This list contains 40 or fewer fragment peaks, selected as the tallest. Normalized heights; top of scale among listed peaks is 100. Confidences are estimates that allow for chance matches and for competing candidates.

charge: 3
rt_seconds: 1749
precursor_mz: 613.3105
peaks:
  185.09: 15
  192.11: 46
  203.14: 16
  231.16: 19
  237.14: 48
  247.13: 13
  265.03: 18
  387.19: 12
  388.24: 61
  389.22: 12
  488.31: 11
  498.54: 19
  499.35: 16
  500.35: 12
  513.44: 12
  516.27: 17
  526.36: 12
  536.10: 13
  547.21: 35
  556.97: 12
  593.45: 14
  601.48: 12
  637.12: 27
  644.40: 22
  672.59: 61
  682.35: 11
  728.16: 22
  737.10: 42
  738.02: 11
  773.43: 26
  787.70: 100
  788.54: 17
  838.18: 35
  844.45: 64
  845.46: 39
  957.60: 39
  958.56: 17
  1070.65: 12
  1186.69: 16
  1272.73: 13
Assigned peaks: 237.14 a2, 247.13 b2-H2O, 265.03 b2, 387.19 y7++, 388.24 y4, 389.22 y4 13C, 516.27 y5, 536.10 y10++, 593.45 y11++, 637.12 y12++, 644.40 y6, 672.59 y13++, 737.10 y14++, 773.43 y7, 787.70 y15++, 838.18 y16++, 844.45 y8, 845.46 y8 13C, 957.60 y9, 958.56 y9 13C, 1070.65 y10, 1272.73 y12
Suggested sequence: YTTEASDLLAEKQPGSK, probability 99%
PTMs: none; Monoisotopic mass: 1836.9105 Da; Mass error: -0.5 ppm; Cleavages seen: 13 of 16; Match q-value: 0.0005; Neutral mass: 1836.910 Da; Order not shown by the fragments: P14-K17

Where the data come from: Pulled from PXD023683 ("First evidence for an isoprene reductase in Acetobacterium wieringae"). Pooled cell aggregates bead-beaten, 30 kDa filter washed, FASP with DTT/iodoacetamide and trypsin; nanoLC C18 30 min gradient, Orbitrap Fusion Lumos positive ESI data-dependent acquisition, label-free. Conditions of this sample: organism: enrichment culture (Acetobacterium wieringae and Comamonas sp.); material: cells; medium: H2/bicarbonate minimal medium; treatment: isoprene; time: 10 days. The protein sample was treated with trypsin for digestion. Spectra from Orbitrap Fusion Lumos, fragmentation method HCD. MS2 resolution: low (0.5 m/z tolerance).